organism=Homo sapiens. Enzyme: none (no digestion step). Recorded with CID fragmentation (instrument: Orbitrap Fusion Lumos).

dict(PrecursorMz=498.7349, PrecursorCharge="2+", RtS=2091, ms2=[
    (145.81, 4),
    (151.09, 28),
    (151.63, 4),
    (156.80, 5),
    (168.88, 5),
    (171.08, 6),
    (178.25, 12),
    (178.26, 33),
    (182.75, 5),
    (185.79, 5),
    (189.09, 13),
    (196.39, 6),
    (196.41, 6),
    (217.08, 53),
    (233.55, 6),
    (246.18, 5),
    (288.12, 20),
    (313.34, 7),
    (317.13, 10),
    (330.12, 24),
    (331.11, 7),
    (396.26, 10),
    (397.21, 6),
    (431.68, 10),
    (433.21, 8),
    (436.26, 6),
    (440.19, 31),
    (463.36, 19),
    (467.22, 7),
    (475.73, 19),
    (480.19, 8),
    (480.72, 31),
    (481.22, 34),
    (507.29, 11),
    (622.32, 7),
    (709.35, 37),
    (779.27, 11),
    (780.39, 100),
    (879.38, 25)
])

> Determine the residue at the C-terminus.
V (valine).

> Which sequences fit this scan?
SEASDFNKV
Assignment confidence: secure
Runners-up: none close

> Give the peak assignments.
780.39 y7; 217.08 b2; 709.35 y6; 440.19 b8 2+; 879.38 b8; 288.12 b3; 189.09 a2; 507.29 y4; 431.68 b8-NH3 2+; 622.32 y5; 246.18 y2

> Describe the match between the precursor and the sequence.
We calculate m/z 498.7353, so the error is -0.7 ppm.

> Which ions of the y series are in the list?
y2, y4, y5, y6 and y7.

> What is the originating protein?
Coiled-coil domain-containing protein 186 (CCDC186, Q7Z3E2), residues 814 to 822.

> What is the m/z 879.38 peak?
The ion at m/z 879.38 is b8, corresponding to the first 8 residues (SEASDFNK), charge 1+.